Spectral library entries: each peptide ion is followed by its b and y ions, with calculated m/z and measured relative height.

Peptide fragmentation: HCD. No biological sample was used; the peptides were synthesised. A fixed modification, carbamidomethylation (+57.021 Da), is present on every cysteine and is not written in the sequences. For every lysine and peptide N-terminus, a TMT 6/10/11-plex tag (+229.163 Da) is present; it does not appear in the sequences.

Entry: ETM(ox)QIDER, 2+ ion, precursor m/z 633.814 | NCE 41
175.119 56 y1
304.162 100 y2
359.213 23 b1
419.188 4 y3
460.260 17 b2
532.273 3 y4
607.296 5 b3
660.331 5 y5
735.354 6 b4
848.439 1 b5
963.465 3 b6

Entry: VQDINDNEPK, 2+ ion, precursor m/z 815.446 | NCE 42
329.239 38 b1
376.276 17 y1
457.297 20 b2
473.328 100 y2
572.324 81 b3
602.371 4 y3
685.408 10 b4
716.414 10 y4
799.451 8 b5
831.441 3 y5
914.478 21 b6
945.484 4 y6
1028.521 8 b7
1058.568 3 y7
1157.564 4 b8
1173.595 2 y8

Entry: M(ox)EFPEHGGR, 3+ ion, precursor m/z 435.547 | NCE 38
175.119 32 y1
213.614 73 y4(2+)
232.140 22 y2
278.135 4 y5(2+)
289.162 100 y3
326.662 33 y6(2+)
377.206 34 b1
400.196 6 y7(2+)
506.248 90 b2
537.250 26 b7(2+)
555.263 45 y5
652.316 58 y6
653.317 50 b3
799.385 3 y7
879.412 3 b5
928.427 3 y8

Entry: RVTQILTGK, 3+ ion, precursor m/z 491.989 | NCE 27
414.269 33 b5(2+)
433.297 33 y2
470.811 100 b6(2+)
521.335 33 b7(2+)
534.345 100 y3

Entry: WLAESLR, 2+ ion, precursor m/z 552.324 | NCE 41
175.119 100 y1
288.203 11 y2
375.235 34 y3
416.250 41 b1
504.278 5 y4
529.334 39 b2
575.315 13 y5
600.371 40 b3
688.399 25 y6
729.413 47 b4
816.445 27 b5